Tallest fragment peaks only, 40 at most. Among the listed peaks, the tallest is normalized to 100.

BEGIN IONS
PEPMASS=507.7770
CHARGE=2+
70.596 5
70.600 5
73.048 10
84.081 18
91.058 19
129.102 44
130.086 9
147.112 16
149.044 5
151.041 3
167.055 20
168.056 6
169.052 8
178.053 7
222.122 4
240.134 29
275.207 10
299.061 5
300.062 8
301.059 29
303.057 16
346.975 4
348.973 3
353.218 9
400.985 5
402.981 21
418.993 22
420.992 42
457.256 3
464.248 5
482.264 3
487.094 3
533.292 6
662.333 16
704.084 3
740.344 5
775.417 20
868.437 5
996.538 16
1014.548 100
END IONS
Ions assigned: 84.081 [Imm-K-NH3], 129.102 [y1-H2O], 130.086 [y1-NH3], 147.112 [y1], 222.122 [b2-H2O], 240.134 [b2], 275.207 [y2], 353.218 [b3], 464.248 [b4-H2O], 482.264 [b4], 533.292 [y4], 662.333 [y5], 740.344 [b6], 775.417 [y6], 868.437 [b7], 1014.548 [precursor]
Leading candidate: [Gln->pyro-Glu]-QKIEEEKK
Confidence in the match: high
Formula: C44H75N11O16
Theoretical neutral mass: 1013.5393 Da
Precursor mass error: +0.1 ppm
Intensity explained: 53%
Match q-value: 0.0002

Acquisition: organism=Flavobacterium johnsoniae. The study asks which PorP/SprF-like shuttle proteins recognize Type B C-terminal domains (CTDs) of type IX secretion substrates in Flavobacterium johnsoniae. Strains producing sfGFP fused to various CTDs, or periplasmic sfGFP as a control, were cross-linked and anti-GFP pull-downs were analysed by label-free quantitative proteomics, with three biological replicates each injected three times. Cells cross-linked with DSSO, lysed in DDM, anti-GFP agarose pull-down, short SDS-PAGE stacking, in-gel trypsin digest; nanoLC C18 50 cm, Q Exactive Plus, data-dependent top-10 HCD, label-free quantification. Sample conditions: strain: CJ1827 (streptomycin-resistant derivative of ATCC 17061); material: cell lysate; medium: Casitone Yeast Extract (CYE); extract: anti-GFP co-immunoprecipitation after DSSO cross-linking. For digestion, trypsin was used. Acquisition was done on Q Exactive Plus. Where isotope peaks gave a fragment's charge, it was converted to its singly charged m/z.